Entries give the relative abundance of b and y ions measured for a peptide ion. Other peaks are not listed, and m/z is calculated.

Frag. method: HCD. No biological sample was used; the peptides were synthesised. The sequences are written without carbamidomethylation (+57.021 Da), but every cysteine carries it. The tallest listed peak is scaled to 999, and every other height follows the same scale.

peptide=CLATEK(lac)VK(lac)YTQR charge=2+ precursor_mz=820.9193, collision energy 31
175.119   410 "y1"
303.178   119 "y2"
404.225   102 "y3"
433.740   65 "y6 2+"
567.289   752 "y4"
598.320   42 "y8 2+"
767.405   822 "y5"
866.473   599 "y6"
1066.589   999 "y7"
1195.632   169 "y8"
1296.679   433 "y9"
1367.717   561 "y10"

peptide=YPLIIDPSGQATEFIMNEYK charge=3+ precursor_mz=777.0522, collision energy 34
147.113   799 "y1"
261.123   310 "b2"
310.176   476 "y2"
374.207   405 "b3"
487.292   202 "b4"
553.262   450 "y4"
600.376   254 "b5"
684.302   817 "y5"
715.403   999 "b6"
759.351   151 "y13 2+"
797.386   347 "y6"
899.487   216 "b8"
944.455   587 "y7"
956.509   203 "b9"
1073.497   433 "y8"
1084.567   243 "b10"
1155.604   145 "b11"
1174.545   254 "y9"
1245.582   162 "y10"

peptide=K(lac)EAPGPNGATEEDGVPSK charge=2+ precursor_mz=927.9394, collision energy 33
147.113   176 "y1"
234.145   171 "y2"
330.166   383 "b2"
331.198   999 "y3"
401.203   498 "b3"
487.287   65 "y5"
860.400   64 "y8"
961.447   70 "y9"
1032.484   51 "y10"
1089.506   168 "y11"

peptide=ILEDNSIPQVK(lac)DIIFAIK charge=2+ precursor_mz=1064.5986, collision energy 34
147.113   56 "y1"
227.175   193 "b2"
260.197   53 "y2"
331.234   64 "y3"
356.218   54 "b3"
471.245   65 "b4"
478.302   151 "y4"
585.288   21 "b5"
591.386   99 "y5"
672.320   104 "b6"
672.400   68 "y11 2+"
704.471   109 "y6"
785.404   24 "b7"
819.497   87 "y7"
1019.614   101 "y8"
1118.682   73 "y9"
1246.741   25 "y10"
1343.793   999 "y11"
1456.877   54 "y12"
1543.909   30 "y13"
1772.979   13 "y15"

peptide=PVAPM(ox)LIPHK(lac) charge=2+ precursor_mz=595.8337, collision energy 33
110.071   17 "imm. H"
197.128   48 "b2"
268.166   14 "b3"
356.193   92 "y2"
365.218   3 "b4"
453.246   5 "y3"
738.422   57 "b7"
835.475   999 "b8"

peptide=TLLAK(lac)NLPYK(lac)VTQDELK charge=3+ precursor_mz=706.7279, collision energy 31
147.113   416 "y1"
215.139   493 "b2"
260.197   275 "y2"
300.192   81 "b5 2+"
328.223   304 "b3"
357.213   192 "b6 2+"
367.190   168 "y6 2+"
389.239   101 "y3"
399.260   43 "b4"
416.724   10 "y7 2+"
504.266   283 "y4"
598.314   184 "y9 2+"
599.376   219 "b5"
632.325   207 "y5"
646.840   678 "y10 2+"
703.382   47 "y11 2+"
713.419   156 "b6"
733.373   654 "y6"
826.503   417 "b7"
832.441   999 "y7"
860.462   121 "y13 2+"
865.472   97 "b14 2+"
1032.557   375 "y8"
1286.735   12 "b10"
1292.673   436 "y10"
1405.757   20 "y11"

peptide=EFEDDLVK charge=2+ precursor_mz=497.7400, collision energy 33
147.113   432 "y1"
246.181   593 "y2"
277.118   461 "b2"
359.265   42 "y3"
474.292   60 "y4"
589.319   102 "y5"
718.362   999 "y6"
865.430   24 "y7"

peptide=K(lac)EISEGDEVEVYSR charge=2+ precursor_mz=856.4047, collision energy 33
175.119   378 "y1"
262.151   43 "y2"
330.166   742 "b2"
425.214   148 "y3"
443.250   229 "b3"
524.283   150 "y4"
653.325   159 "y5"
752.394   137 "y6"
881.436   208 "y7"
996.463   59 "y8"
1053.485   488 "y9"
1182.527   346 "y10"
1269.559   999 "y11"
1382.643   599 "y12"
1511.686   123 "y13"

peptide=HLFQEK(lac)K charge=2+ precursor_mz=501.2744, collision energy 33
147.113   474 "y1"
251.150   999 "b2"
347.229   525 "y2"
398.219   51 "b3"
428.222   37 "b6 2+"
476.271   232 "y3"
526.277   87 "b4"
604.330   241 "y4"
655.320   184 "b5"
751.398   738 "y5"
855.436   31 "b6"
864.483   370 "y6"